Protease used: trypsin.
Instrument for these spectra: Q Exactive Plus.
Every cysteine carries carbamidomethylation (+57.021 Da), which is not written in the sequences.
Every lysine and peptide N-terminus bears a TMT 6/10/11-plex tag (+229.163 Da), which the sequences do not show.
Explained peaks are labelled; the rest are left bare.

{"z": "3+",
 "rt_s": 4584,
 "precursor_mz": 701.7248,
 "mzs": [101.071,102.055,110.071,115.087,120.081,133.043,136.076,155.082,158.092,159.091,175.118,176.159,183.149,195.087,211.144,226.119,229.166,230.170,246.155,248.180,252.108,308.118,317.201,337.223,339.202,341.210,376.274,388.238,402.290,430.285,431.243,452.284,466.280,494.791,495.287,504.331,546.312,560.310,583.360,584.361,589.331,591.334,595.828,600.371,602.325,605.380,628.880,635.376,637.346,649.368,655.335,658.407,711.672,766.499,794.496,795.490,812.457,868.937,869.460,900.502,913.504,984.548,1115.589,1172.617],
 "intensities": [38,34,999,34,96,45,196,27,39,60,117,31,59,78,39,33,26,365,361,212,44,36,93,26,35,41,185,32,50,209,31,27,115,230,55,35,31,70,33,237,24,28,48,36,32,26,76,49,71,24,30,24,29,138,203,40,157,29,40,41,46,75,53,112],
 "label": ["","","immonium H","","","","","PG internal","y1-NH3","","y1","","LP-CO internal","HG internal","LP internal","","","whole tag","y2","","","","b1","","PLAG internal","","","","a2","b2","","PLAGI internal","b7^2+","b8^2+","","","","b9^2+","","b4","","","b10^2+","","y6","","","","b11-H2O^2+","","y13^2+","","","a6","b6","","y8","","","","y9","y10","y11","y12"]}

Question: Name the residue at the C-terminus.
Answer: R = arginine.

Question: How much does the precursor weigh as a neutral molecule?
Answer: From (m/z − 1.00728) × 3 we get 2102.153 Da.

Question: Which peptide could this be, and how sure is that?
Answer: SLPGPIHGMATPLAGIDAR, confident, 99%

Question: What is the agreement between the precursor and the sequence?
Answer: Theoretical m/z 701.7243; mass error +0.8 ppm.